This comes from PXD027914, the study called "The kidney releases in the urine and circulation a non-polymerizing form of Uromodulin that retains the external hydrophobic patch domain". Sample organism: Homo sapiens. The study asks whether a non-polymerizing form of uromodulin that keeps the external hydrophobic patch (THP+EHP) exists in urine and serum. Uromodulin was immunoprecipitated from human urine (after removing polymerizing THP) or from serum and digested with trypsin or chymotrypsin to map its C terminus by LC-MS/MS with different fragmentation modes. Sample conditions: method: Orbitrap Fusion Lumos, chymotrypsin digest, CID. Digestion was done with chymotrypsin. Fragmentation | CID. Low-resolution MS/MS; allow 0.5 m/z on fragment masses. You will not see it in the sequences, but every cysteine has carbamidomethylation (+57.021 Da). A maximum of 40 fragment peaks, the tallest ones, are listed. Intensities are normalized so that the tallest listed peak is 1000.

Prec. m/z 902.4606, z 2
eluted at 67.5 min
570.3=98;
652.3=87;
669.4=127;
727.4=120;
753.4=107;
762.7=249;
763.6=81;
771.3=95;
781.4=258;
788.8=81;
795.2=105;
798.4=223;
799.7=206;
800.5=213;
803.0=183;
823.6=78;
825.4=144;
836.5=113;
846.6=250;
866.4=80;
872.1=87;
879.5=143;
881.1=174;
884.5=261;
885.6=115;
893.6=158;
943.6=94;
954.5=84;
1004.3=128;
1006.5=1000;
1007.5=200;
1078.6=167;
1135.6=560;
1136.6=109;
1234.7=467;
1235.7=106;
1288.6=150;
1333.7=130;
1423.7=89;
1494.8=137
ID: INNEVVEPSAEQIAKY [0.90]
PTMs: none
Calculated monoisotopic mass: 1802.9050 Da
Share of listed intensity explained: 53%
Backbone bonds with an ion: 6 of 15
Source protein: Histamine N-methyltransferase (HNMT, P50135)
Protein positions: 83-98
Taxon: Homo sapiens
Measured neutral mass: 1802.907 Da
Peak labels: 570.3 (b5); 652.3 (b6-NH3); 669.4 (b6); 781.4 (b7-NH3); 798.4 (b7); 893.6 (precursor-H2O^2+); 954.5 (a9); 1006.5 (y9); 1007.5 (y9 isotope); 1135.6 (y10); 1136.6 (y10 isotope); 1234.7 (y11); 1235.7 (y11 isotope); 1333.7 (y12); 1423.7 (b13); 1494.8 (b14)